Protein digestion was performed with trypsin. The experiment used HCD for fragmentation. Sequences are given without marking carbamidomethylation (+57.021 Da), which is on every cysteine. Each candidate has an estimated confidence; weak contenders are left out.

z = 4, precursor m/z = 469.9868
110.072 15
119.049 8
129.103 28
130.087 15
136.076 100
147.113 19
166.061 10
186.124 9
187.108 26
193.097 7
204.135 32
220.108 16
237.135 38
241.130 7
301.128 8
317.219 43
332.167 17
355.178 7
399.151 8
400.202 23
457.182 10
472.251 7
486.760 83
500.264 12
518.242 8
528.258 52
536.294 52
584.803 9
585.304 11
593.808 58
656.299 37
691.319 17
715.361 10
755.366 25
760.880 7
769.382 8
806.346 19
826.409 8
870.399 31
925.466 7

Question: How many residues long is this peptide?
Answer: Peptide length = 17 residues.

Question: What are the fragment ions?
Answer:
- 136.076: immonium Y
- 486.760: y9++
- 593.808: y11++
- 528.258: b5+
- 536.294: y10++
- 317.219: y3+
- 237.135: b2+
- 204.135: y2+
- 129.103: y1-H2O+
- 187.108: y2-NH3+
- 400.202: b3+
- 806.346: b7+
- 147.113: y1+
- 691.319: b6+
- 110.072: immonium H
- 130.087: y1-NH3+
- 500.264: a5+
- 585.304: y11-H2O++ iso1
- 715.361: y7+
- 186.124: y2-H2O+
- 584.803: y11-H2O++
- 399.151: internal PEGD
- 301.128: internal HY
- 472.251: internal N(+0.98)VTR

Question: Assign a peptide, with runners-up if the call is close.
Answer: VHYAGYN(+0.98)VTRPEGDLGK
Assignment confidence: 0.99

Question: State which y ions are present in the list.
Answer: y1, y2, y3, y7, y9, y10 and y11.

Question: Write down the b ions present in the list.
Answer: b2, b3, b5, b6 and b7.

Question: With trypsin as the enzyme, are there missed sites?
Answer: No.